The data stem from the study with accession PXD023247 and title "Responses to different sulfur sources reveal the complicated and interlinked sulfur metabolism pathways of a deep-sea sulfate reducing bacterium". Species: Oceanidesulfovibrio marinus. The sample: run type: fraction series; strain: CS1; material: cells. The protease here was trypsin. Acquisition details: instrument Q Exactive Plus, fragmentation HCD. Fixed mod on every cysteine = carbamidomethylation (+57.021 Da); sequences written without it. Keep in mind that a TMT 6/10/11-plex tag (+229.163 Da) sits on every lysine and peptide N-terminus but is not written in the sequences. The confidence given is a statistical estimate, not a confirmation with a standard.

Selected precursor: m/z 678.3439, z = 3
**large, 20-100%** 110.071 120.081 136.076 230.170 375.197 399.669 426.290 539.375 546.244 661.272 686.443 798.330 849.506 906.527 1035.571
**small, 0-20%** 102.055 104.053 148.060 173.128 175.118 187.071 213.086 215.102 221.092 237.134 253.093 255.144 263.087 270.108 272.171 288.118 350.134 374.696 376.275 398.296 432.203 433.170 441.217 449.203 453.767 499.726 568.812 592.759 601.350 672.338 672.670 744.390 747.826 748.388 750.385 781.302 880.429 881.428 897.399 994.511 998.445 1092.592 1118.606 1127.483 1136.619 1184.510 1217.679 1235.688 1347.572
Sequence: PVLFYGETVHDNCPR (0.99)
Mods: only the fixed ones | Chemical formula: C88[13C]4H138N23[15N]O26S | Calculated monoisotopic mass: 2032.0039 Da | Explained intensity: 87% | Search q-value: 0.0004 | Source protein: cytochrome-c3 hydrogenase (DQK91_07030, A0A6P1ZIM3) | Location: 226-240
Peak identities: y1 +R at 175.118, y2 +P at 272.171, y3 +C at 432.203, y4 +N at 546.244, y5 +D at 661.272, y6 +H at 798.330, y6++ at 399.669, y7 +V at 897.399, y7++ at 449.203, y8 +T at 998.445, y8++ at 499.726, y9 +E at 1127.483, y10 +G at 1184.510, y10++ at 592.759, y11 +Y at 1347.572, y12++ +F at 747.826, b2 +PV at 426.290, b3 +L at 539.375, b4 +F at 686.443, b5 +Y at 849.506, b6 +G at 906.527, b7 +E at 1035.571, b8 +T at 1136.619, b9 +V at 1235.688, b11++ +HD at 744.390, b13++ +NC at 881.428, y2-NH3 at 255.144, y6-NH3 at 781.302, b8-H2O at 1118.606, b9-H2O at 1217.679, a2 at 398.296, precursor-H2O+++ at 672.338, precursor-NH3+++ at 672.670, internal GE at 187.071, internal YG at 221.092, internal VH at 237.134, internal HD at 253.093, internal GET-H2O at 270.108, internal GET at 288.118, internal YGE at 350.134, E immonium at 102.055, H immonium at 110.071, F immonium at 120.081, Y immonium at 136.076, whole tag at 230.170